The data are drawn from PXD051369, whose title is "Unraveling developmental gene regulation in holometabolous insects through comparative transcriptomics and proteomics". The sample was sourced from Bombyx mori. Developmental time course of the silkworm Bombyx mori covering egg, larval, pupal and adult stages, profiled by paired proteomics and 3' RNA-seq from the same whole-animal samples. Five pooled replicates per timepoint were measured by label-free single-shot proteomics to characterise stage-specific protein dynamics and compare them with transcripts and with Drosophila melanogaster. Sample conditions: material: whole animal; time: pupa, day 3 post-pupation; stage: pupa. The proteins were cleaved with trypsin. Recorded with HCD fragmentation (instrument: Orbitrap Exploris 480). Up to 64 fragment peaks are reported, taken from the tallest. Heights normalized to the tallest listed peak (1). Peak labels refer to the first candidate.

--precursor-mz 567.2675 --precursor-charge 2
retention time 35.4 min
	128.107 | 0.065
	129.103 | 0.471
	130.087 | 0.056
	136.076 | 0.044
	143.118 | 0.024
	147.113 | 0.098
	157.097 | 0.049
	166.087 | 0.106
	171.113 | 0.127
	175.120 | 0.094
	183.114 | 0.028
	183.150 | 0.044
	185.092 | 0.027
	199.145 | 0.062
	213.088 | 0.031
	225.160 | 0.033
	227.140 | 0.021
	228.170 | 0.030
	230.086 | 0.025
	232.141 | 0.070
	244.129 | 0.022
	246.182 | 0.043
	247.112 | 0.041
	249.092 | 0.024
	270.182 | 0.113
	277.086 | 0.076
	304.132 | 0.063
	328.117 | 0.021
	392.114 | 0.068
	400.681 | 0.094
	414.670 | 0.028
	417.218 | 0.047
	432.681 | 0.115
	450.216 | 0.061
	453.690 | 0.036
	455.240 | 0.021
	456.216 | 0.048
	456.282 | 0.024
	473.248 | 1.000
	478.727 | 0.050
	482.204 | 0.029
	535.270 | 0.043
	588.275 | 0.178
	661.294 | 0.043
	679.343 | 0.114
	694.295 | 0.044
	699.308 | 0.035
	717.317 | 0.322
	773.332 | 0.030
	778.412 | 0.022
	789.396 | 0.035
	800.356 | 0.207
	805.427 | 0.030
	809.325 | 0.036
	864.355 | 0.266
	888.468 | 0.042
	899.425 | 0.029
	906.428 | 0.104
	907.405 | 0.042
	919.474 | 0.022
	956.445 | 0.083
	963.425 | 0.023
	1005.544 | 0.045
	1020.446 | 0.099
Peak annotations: 175.12 is y1+, 473.25 is y4+, 588.28 is y5+, 717.32 is y6+, 864.36 is y7+, 432.68 is y7++, 963.43 is y8+, 1020.45 is y9+, 171.11 is b2+, 270.18 is b3+, 417.22 is b4+, 661.29 is b6+, 455.24 is y4-H2O+, 699.31 is y6-H2O+, 800.36 is y7-CH4SO+, 400.68 is y7-CH4SO++, 899.43 is y8-CH4SO+, 956.45 is y9-CH4SO+, 143.12 is a2+, 535.27 is precursor-CH4SO++, 129.10 is internal GV-CO, 157.10 is internal GV, 185.09 is internal PS, 213.09 is internal DP, 247.11 is internal VM[+15.9949], 249.09 is internal M[+15.9949]E-CO, 277.09 is internal M[+15.9949]E, 304.13 is internal GVM[+15.9949], 392.11 is internal M[+15.9949]ED
Call: LGVM[+15.9949]EDPSNR (confidence 0.99)
Mods: oxidation on M4
Cleavages seen: 7 of 9
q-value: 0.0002
Protein: Endoplasmin-like protein (101743498, H9U396)
Observed mass: 1132.520 Da
Probably co-isolated: KVTNSMAGVVK, 2+, precursor 567.32. Ions: 147.11 is y1+, 228.17 is b2+, 246.18 is y2+, 789.40 is b8+, 805.43 is y8+, 888.47 is b9+, 1005.54 is y10+